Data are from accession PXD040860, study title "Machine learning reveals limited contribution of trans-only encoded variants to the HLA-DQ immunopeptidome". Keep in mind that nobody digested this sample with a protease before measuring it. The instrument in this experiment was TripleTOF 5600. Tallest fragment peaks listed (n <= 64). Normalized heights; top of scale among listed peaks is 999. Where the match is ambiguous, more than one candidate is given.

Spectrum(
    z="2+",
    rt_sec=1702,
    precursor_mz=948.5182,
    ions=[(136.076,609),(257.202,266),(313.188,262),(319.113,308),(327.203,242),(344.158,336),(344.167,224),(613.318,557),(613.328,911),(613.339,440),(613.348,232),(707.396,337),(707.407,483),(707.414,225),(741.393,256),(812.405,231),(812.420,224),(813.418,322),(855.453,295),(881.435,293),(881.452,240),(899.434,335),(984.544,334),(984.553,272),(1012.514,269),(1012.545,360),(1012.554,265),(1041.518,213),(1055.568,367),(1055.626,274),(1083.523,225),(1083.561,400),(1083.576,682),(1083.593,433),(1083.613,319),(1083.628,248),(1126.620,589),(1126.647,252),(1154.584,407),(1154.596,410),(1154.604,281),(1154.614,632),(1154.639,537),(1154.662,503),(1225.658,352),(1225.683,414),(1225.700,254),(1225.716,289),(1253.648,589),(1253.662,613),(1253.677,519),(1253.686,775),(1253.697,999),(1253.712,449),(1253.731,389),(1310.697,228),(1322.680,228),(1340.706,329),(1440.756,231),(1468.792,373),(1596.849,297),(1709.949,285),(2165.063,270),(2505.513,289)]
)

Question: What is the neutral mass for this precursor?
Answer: 1895.022 Da, which is the difference m/z − 1.00728 multiplied by 2.

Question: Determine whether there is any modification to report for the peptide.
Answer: No modification to report.

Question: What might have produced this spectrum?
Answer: LRDLDQASLAAVSQQLAP
Probability correct: 99%
Alternatives: -

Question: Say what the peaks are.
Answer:
int QLA 313.188
int SQQ 344.158
b(5) 613.328
b(6) 741.393
b(7) 812.420
b(16)^2 855.453
b(8)-18 881.452
a(9) 984.544
b(9) 1012.545
b(10) 1083.576
a(11) 1126.620
b(11) 1154.614
a(12) 1225.683
b(12) 1253.686
b(13)-18 1322.680
b(13) 1340.706
b(14) 1468.792
b(15) 1596.849
b(16) 1709.949